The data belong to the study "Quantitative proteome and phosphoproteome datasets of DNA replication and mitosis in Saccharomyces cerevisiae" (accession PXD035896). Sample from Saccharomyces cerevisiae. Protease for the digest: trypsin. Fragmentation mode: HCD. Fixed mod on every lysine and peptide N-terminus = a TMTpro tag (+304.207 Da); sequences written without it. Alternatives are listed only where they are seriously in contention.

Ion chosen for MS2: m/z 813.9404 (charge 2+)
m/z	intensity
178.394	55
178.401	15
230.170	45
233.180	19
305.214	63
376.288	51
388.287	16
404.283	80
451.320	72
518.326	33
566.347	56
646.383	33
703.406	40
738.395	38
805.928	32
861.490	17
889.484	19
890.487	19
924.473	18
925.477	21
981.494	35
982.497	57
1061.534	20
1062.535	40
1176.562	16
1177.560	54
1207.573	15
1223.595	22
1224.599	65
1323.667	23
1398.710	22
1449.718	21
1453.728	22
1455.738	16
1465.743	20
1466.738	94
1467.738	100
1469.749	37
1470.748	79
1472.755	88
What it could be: {"VNQGWGDDK": 0.99}
Theoretical neutral mass: 1625.8659 Da
Precursor error: +0.2 ppm
Share of listed intensity explained: 41%
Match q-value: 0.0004
Residues the ladder does not order: G6-D7
Annotated peaks:
| m/z | ion |
|---|---|
| 305.214 | tag ion |
| 376.288 | a1 |
| 404.283 | b1 |
| 451.320 | y1 |
| 518.326 | b2 |
| 566.347 | y2 |
| 646.383 | b3 |
| 703.406 | b4 |
| 738.395 | y4 |
| 861.490 | a5 |
| 889.484 | b5 |
| 890.487 | b5 iso1 |
| 924.473 | y5 |
| 925.477 | y5 iso1 |
| 981.494 | y6 |
| 1061.534 | b7 |
| 1176.562 | b8 |
| 1223.595 | y8 |